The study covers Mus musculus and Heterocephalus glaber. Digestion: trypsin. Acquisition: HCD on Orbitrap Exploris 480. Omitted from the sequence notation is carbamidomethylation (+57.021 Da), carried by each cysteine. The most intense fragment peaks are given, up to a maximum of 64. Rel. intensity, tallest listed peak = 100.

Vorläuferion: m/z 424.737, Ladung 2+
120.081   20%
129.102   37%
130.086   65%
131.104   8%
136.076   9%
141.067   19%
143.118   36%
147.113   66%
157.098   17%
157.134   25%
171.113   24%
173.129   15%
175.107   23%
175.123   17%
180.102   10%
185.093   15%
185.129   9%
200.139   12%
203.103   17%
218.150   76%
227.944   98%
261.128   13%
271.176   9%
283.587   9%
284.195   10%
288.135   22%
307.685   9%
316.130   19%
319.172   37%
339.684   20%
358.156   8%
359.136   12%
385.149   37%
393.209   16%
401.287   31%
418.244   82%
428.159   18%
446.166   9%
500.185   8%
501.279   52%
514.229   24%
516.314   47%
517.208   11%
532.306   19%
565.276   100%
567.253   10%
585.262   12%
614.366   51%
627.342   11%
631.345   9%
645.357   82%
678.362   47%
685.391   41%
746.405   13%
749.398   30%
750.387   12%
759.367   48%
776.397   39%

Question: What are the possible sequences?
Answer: VAIM(ox)VSGR
Estimated confidence: secure

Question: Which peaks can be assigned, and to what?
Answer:
143.118: a2
171.113: b2
284.195: b3
307.685: y6-CH4SO++
319.172: y3
339.684: y6++
418.244: y4
501.279: y5-CH4SO
565.276: y5
614.366: y6-CH4SO
678.362: y6
749.398: y7

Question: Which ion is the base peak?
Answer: At m/z 565.276: y5, corresponding to the last 5 residues (MVSGR), charge 1+.